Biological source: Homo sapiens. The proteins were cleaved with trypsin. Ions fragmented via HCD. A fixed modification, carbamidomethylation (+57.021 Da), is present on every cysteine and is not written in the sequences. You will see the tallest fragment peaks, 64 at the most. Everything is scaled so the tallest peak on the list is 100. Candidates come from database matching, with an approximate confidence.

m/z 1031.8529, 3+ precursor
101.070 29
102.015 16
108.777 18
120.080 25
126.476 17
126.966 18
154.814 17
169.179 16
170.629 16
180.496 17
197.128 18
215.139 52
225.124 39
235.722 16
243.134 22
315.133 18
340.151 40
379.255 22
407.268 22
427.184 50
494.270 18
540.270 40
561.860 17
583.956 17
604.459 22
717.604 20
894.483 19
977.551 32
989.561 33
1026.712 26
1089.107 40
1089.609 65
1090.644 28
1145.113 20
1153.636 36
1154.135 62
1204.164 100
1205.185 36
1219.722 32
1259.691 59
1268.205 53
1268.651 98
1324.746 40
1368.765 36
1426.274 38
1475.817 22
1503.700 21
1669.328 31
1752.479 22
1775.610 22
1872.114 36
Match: ELDSLQTEAESLDNTVKELAEQLEFIK as its M+1 isotope
Match confidence: less likely
Not ruled out: ELDSLQ(deam)TEAESLDNTVKELAEQLEFIK [less likely]; ELDSLQTEAESLDNTVKELAEQ(deam)LEFIK [less likely]; ELDSLQTEAESLDN(deam)TVKELAEQLEFIK [less likely]
Measured neutral mass: 3092.537 Da (M+1 peak)
Assigned peaks (first sequence): y3 407.268, b2 243.134, b2-H2O 225.124, b3-H2O 340.151, b4-H2O 427.184, b5-H2O 540.270, a2 215.139, immonium Q 101.070, immonium F 120.080